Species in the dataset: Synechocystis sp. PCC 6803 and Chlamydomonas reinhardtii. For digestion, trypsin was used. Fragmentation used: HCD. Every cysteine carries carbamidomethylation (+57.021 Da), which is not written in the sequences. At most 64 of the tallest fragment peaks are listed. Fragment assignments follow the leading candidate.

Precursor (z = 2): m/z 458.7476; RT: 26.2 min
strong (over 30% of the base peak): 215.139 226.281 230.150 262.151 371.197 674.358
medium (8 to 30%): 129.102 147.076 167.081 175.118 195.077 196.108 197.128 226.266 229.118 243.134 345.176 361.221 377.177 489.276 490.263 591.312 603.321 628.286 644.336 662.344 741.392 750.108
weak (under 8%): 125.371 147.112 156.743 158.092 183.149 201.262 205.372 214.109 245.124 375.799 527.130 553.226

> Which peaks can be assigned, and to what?
y1 at 175.118, y2 at 262.151, y3 at 361.221, y4 at 489.276, y5 at 603.321, y6 at 674.358, b2 at 243.134, y1-NH3 at 158.092, y2-NH3 at 245.124, a2 at 215.139

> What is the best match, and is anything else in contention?
ELANQVSR - very high, 99%

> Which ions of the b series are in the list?
b2.